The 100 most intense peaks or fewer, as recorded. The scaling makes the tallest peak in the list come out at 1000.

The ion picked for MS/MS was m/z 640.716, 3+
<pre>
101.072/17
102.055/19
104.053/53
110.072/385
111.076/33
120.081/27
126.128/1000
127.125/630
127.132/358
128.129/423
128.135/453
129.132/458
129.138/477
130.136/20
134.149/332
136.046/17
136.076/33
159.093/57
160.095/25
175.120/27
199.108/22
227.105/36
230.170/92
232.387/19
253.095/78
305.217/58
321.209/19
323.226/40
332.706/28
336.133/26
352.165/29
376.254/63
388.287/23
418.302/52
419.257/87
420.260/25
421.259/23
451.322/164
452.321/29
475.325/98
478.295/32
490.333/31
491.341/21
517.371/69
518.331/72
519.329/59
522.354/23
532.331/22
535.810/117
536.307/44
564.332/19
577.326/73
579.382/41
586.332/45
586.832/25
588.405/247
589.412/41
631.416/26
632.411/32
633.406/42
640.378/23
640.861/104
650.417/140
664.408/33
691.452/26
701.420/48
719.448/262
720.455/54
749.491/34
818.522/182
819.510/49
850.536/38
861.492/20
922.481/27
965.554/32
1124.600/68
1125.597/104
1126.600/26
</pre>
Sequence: (+304.21)-AVLMVHDTVAQK(+304.21), probability 99%
Molecular formula: C73[13C]14H148N18[15N]4O23S
Share of listed intensity explained: 81%
Bond coverage: 11 of 11
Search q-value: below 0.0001
Source protein: MAGUK p55 subfamily member 3 (Mpp3, O88910)
Peak identities:
reporter ion 126.128
reporter ion 127.125
reporter ion 129.138
reporter ion 129.132
reporter ion 128.135
reporter ion 128.129
immonium H 110.072
reporter ion 127.132
reporter ion 134.149
b4+ 719.448
b3+ 588.405
b5+ 818.522
y1+ 451.322
y3+ 650.417
b7++ 535.810
b2+ 475.325
HD internal 253.095
b8-H2O++ 577.326
b1+ 376.254
whole tag 305.217
b4+ isotope 720.455
immonium M 104.053
b8++ 586.332
b7++ isotope 536.307
y3-NH3+ 633.406
y2+ 579.382
b3+ isotope 589.412
y5+ 850.536
y4+ 749.491
immonium H isotope 111.076
y3-H2O+ 632.411
b6++ 478.295
y6+ 965.554
y1+ isotope 452.321
VHD internal 352.165
a4+ 691.452
b8++ isotope 586.832
reporter ion 130.136
immonium Q 101.072

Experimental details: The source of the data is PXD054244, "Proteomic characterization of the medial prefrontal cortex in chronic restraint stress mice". Organism: Mus musculus. Sample conditions: material: medial prefrontal cortex. Cleavage enzyme: trypsin. Acquired on Orbitrap Fusion Lumos.